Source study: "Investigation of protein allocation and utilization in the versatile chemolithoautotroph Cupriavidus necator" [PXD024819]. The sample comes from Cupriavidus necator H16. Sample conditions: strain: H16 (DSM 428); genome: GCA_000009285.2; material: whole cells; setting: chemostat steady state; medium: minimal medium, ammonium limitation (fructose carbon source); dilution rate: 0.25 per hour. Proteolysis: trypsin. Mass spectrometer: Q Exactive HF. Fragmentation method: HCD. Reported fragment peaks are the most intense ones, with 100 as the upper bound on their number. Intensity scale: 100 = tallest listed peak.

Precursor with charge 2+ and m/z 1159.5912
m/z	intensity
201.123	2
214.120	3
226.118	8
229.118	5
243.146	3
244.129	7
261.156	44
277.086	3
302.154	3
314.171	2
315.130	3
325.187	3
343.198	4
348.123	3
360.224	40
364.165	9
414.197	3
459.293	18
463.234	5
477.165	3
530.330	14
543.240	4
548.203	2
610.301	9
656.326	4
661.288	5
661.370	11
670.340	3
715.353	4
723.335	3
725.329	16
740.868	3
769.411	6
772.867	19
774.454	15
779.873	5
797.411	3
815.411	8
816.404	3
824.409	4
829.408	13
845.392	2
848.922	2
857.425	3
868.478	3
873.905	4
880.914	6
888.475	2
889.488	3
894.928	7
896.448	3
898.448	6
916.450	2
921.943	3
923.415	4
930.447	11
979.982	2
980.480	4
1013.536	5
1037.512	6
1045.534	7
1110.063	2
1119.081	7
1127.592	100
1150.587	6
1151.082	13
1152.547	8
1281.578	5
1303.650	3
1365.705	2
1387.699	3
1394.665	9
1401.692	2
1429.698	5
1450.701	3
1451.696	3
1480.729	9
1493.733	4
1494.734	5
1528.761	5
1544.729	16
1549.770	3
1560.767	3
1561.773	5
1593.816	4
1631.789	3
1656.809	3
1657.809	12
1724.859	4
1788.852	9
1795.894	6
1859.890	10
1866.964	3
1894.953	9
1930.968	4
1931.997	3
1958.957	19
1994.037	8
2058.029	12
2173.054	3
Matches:
#1 VEGQELLVM[Oxidation]REEDIMAVVNK (confidence 0.99)
Mods: oxidation on M9 | Calculated mass: 2317.1658 Da | Error: +0.9 ppm | Share of listed intensity explained: 71% | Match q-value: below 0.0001 | Protein's organism: Cupriavidus necator | Precursor neutral mass: 2317.168 Da | Order not shown by the fragments: G3-Q4, M9-E12, N19-K20
What each peak is: 201.123 [a2], 214.120 [VN internal], 229.118 [b2], 243.146 [y2-H2O], 244.129 [y2-NH3], 261.156 [y2], 302.154 [MAV internal], 315.130 [EGQ internal], 343.198 [y3-NH3], 360.224 [y3], 414.197 [b4], 459.293 [y4], 530.330 [y5], 543.240 [b5], 656.326 [b6], 661.370 [y6], 715.353 [b12++], 769.411 [b7], 772.867 [b13++], 774.454 [y7], 829.408 [b14++], 868.478 [b8], 888.475 [y15++], 889.488 [y8], 894.928 [b15++], 921.943 [b16-NH3++], 930.447 [b16++], 979.982 [b17++], 980.480 [b17++ iso1], 1013.536 [y18-CH4SO++], 1045.534 [y18++], 1110.063 [y19++], 1127.592 [prec-CH4SO++], 1150.587 [prec-H2O++], 1151.082 [prec-NH3++], 1365.705 [b12-CH4SO], 1429.698 [b12], 1450.701 [y12], 1451.696 [y12 iso1], 1480.729 [b13-CH4SO], 1544.729 [b13], 1549.770 [y13], 1593.816 [b14-CH4SO], 1657.809 [b14], 1724.859 [b15-CH4SO], 1788.852 [b15], 1795.894 [b16-CH4SO], 1859.890 [b16], 1894.953 [b17-CH4SO], 1930.968 [a17], 1958.957 [b17], 1994.037 [b18-CH4SO], 2058.029 [b18]